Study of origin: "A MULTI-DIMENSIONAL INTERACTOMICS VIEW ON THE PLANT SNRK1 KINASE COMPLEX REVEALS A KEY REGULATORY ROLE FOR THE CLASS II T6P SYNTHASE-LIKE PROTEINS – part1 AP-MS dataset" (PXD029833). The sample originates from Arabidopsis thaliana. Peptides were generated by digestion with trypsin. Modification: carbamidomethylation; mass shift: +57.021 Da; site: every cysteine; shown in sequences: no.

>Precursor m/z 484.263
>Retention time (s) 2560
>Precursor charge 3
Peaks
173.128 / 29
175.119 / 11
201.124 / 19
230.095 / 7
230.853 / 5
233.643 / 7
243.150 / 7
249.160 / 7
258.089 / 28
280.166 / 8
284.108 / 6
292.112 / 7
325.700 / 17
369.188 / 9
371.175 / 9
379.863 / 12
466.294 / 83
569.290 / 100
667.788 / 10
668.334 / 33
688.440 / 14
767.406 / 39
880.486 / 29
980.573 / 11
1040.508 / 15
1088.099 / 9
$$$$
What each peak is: [(569.290, "y9 2+"), (767.406, "y6"), (668.334, "y5"), (173.128, "a2"), (880.486, "y7"), (258.089, "PC internal"), (201.124, "b2"), (1040.508, "y8"), (379.863, "y9 3+"), (175.119, "y1"), (371.175, "IPC internal"), (230.095, "PC-CO internal"), (233.643, "y3 2+")]
Best match: LSIPCIVSDYKR - almost certain
Modifications: only the fixed ones
Elemental formula: C64H107N17O19S
Intensity explained: 64%
Cleavages seen: 8 of 11
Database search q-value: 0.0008
From protein: Probable alpha,alpha-trehalose-phosphate synthase [UDP-forming] 7 (TPS7, Q9LMI0)
Position in protein: 571-582
Species: Arabidopsis thaliana
Precursor neutral mass: 1449.767 Da